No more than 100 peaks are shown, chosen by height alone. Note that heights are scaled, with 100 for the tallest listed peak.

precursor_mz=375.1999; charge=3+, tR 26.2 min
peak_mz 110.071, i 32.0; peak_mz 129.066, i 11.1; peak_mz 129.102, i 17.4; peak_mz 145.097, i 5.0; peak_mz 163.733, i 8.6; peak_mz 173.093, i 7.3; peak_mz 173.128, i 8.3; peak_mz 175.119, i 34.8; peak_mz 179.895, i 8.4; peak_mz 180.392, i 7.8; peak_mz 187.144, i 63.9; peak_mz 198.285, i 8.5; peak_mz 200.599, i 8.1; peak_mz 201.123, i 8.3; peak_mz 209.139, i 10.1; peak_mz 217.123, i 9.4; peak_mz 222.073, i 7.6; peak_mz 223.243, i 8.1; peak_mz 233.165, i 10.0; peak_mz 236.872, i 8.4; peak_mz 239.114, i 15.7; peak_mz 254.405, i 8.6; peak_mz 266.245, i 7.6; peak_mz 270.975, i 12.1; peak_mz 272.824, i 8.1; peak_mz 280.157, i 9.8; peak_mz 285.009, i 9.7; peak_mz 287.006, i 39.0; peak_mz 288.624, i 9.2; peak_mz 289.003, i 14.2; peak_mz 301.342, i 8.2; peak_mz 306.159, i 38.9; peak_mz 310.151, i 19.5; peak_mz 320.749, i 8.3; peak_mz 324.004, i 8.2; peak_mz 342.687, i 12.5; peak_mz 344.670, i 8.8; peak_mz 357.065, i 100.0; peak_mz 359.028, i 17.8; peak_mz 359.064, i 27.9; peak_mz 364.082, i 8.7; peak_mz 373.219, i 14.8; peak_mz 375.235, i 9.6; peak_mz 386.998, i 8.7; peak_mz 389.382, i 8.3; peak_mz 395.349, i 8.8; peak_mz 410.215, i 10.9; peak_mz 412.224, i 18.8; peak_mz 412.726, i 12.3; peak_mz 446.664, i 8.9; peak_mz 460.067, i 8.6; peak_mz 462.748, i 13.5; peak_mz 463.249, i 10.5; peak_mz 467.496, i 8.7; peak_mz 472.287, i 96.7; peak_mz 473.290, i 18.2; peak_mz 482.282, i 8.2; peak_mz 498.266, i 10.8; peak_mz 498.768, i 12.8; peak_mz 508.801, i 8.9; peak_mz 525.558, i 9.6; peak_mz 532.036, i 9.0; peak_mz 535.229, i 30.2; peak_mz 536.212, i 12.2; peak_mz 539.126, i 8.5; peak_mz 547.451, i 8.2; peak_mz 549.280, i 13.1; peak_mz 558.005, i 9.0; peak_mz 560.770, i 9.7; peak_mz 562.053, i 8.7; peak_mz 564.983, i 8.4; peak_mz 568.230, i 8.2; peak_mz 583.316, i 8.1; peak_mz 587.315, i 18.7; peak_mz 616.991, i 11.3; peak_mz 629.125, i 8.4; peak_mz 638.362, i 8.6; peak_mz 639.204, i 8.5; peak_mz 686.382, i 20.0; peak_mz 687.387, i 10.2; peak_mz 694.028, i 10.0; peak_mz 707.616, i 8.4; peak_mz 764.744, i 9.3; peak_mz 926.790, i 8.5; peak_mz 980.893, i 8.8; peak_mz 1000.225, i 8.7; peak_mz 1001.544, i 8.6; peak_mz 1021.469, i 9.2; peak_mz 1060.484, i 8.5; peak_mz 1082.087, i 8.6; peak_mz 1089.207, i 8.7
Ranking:
#1 GAATHVDPTVR - near certain, 99%
Modifications: none; Chemical formula: C47H78N16O16; Theoretical neutral mass: 1122.5782 Da; Precursor error: -0.3 ppm; Cleavages seen: 7 of 10; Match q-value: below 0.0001; Source protein: Exportin-T (CHLRE_12g496200v5, A0A2K3D3L2); Residues: 1004-1014; Taxon: Chlamydomonas reinhardtii; Neutral mass: 1122.578 Da; Order not fixed by the main ion series: G1-A2, P8-V10
Ion assignments:
  110.071 immonium H
  129.066 b(2)
  175.119 y(1)
  310.151 int. ATH
  412.224 y(7)++
  412.726 y(7)++ iso1
  462.748 y(8)++
  463.249 y(8)++ iso1
  472.287 y(4)
  473.290 y(4) iso1
  498.266 y(9)++
  498.768 y(9)++ iso1
  587.315 y(5)
  686.382 y(6)
  687.387 y(6) iso1

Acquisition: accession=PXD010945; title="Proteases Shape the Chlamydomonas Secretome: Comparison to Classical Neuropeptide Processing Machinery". Organism(s): Chlamydomonas reinhardtii. The sample: material: soluble secretome of mating gametes; extract: SDS-PAGE gel slice, tryptic digest. Protease: trypsin. Measured on Orbitrap Fusion.